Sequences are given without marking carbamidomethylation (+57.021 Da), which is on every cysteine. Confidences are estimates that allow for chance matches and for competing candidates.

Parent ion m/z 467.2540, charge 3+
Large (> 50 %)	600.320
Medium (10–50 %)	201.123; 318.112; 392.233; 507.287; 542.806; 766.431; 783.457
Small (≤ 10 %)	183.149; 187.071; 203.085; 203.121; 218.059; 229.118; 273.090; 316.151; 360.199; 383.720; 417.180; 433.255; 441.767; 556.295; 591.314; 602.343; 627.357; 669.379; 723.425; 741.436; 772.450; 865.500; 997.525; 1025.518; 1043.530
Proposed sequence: SIDAMVPIGRGQR [secure, 99%]
Theoretical neutral mass: 1398.7402 Da
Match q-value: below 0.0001
Source protein: ATP synthase subunit alpha (CTHT_0073120, G0SHR7)
Residues: 193-205
Measured neutral mass: 1398.740 Da
Order taken from the database: S1-I2, P7-R10, G11-R13
Explained peaks: [(600.320, "y11 2+"), (542.806, "y10 2+"), (766.431, "y7-NH3"), (392.233, "y7 2+"), (507.287, "y9 2+"), (318.112, "int(DAM)"), (783.457, "y7"), (201.123, "b2"), (441.767, "y8 2+"), (383.720, "y7-NH3 2+"), (316.151, "b3"), (591.314, "y11-H2O 2+"), (187.071, "int(DA)"), (203.085, "int(AM)"), (556.295, "y5-NH3"), (865.500, "y8-NH3"), (669.379, "y6-NH3"), (360.199, "y3"), (417.180, "int(DAMV)"), (229.118, "int(ID)"), (433.255, "y8-NH3 2+")]

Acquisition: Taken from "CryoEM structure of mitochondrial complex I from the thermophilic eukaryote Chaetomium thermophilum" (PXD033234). Sampled organism(s): Thermochaetoides thermophila. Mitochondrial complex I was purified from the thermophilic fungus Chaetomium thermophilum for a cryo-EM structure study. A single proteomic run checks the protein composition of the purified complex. Proteolysis was carried out with trypsin. The instrument in this experiment was Orbitrap Fusion Lumos; ions were fragmented by HCD.